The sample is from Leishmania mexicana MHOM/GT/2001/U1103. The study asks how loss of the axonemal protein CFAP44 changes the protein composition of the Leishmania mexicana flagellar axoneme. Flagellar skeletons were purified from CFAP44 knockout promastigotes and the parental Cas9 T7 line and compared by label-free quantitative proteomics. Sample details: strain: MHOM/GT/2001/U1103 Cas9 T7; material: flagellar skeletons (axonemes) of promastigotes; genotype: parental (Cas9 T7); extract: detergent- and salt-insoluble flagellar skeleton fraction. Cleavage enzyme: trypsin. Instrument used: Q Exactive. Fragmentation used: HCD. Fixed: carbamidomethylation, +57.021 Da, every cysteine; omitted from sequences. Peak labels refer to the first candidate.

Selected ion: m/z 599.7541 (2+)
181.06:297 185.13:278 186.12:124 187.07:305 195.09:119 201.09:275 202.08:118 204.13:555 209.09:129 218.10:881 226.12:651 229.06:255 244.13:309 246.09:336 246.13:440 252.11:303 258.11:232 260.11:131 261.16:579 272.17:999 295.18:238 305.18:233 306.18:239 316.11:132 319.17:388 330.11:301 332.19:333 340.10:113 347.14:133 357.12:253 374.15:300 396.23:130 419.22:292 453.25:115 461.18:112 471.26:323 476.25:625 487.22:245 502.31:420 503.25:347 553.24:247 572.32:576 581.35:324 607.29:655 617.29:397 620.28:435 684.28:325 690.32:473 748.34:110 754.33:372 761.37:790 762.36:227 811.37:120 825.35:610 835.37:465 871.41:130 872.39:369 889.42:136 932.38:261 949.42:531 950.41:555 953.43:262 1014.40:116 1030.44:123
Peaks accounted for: y2 +NK 261.16, y3 +A 332.19, y4 +S 419.22, y5 +G 476.25, y6 +M 607.29, y7 +M[Oxidation] 754.33, y8 +A 825.35, y9 +Q 953.43, b2 +NM 246.09, b3 +Q 374.15, y2-NH3 244.13, y7-CH4SO 690.32, y8-CH4SO 761.37, y9-CH4SO 889.42, b2-NH3 229.06, b3-NH3 357.12, a2 218.10, internal QAM[Oxidation] 347.14
Putative peptide: NMQAM[Oxidation]MGSANK
Estimated probability: 0.98
Modified residues: oxidation on M5; Monoisotopic mass: 1197.4940 Da; Intensity explained: 36%; Bond coverage: 8 of 10; Protein: Actin (LMXM_04_1230, E9AKA4); Residues: 25-35; Precursor neutral mass: 1197.494 Da